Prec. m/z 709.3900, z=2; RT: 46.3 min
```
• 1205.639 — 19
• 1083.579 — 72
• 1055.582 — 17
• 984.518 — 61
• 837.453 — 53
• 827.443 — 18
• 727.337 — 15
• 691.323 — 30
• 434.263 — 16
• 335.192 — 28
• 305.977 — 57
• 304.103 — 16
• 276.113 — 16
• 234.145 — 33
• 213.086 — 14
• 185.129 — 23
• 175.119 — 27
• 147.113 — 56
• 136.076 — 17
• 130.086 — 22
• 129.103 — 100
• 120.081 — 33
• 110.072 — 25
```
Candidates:
1) [+42.0106]-AVPREELFVTSK [85%]
Monoisotopic mass: 1416.7613 Da
Precursor error: +2.9 ppm
Matched intensity: 67%
Protein match: Aldo-keto reductase family 1 member A1 (AKR1A1, P14550)
Residues: 69-80
Order not shown by the fragments: A1-V2, P3-L7
Assigned peaks:
```
• 1205.639 — 19 y10
• 1083.579 — 72 b9
• 1055.582 — 17 unknown
• 984.518 — 61 b8
• 837.453 — 53 b7
• 827.443 — 18 unknown
• 727.337 — 15 unknown
• 691.323 — 30 unknown
• 434.263 — 16 y4
• 335.192 — 28 y3
• 305.977 — 57 unknown
• 304.103 — 16 unknown
• 276.113 — 16 unknown
• 234.145 — 33 y2
• 213.086 — 14 unknown
• 185.129 — 23 a2
• 175.119 — 27 unknown
• 147.113 — 56 y1
• 136.076 — 17 unknown
• 130.086 — 22 y1-NH3
• 129.103 — 100 y1-H2O
• 120.081 — 33 Imm-F
• 110.072 — 25 unknown
```

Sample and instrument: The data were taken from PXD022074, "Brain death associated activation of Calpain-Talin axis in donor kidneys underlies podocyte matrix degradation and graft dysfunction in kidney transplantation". The sample was taken from Homo sapiens. Experimental condition: run type: fraction series; material: kidney cortex biopsy, pooled; fraction: gel slice 16. Protease used: trypsin. Instrument: Q Exactive HF.